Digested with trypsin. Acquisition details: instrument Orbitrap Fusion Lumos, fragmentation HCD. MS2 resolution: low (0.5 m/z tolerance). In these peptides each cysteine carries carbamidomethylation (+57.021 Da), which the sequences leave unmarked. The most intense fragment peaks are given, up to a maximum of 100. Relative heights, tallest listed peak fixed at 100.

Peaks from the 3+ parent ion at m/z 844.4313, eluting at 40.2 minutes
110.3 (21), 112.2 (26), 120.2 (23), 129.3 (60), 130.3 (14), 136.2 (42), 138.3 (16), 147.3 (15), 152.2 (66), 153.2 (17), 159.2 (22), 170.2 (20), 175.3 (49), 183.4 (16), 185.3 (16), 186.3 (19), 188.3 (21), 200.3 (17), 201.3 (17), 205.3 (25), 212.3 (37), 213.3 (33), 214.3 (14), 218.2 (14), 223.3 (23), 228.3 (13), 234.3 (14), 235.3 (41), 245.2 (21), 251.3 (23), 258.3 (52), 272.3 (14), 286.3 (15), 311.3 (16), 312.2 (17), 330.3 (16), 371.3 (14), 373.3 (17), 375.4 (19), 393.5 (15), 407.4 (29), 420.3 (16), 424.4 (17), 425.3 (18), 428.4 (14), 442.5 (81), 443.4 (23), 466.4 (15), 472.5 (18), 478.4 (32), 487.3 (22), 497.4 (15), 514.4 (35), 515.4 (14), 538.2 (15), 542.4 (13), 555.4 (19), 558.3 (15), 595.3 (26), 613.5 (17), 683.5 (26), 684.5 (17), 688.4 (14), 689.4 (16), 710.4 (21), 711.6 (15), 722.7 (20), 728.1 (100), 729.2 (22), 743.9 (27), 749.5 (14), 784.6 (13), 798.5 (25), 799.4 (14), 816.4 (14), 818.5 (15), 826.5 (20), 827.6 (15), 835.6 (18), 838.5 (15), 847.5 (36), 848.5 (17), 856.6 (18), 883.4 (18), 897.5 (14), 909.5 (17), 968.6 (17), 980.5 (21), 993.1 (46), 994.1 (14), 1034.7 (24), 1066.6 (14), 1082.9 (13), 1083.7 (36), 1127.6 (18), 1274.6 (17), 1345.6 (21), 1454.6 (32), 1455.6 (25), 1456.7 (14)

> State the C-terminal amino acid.
Arginine, R.

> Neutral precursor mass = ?
Subtract 1.00728 from the m/z and multiply the result by 3: 2530.272 Da.

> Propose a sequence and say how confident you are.
SAVLSSM[Oxidation]QGSLPGGCDAVDKIPVAR
Conf.: 90%
Alternative assignments: n/a

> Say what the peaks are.
* 175.3 = y1
* 442.5 = y4
* 555.4 = y5
* 683.5 = y6
* 798.5 = y7
* 897.5 = y8
* 968.6 = y9
* 1083.7 = y10
* 1454.6 = y14
* 728.1 = y14++
* 784.6 = y15++
* 856.6 = y17++
* 159.2 = b2
* 258.3 = b3
* 371.3 = b4
* 425.3 = y4-NH3
* 1066.6 = y10-NH3
* 443.4 = y4 isotope
* 799.4 = y7 isotope
* 1455.6 = y14 isotope

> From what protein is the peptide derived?
Biotin sulfoxide reductase (bisC, P20099), residues 373 to 397.

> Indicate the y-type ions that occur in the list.
y1, y4, y5, y6, y7, y8, y9, y10, y14, y15 and y17.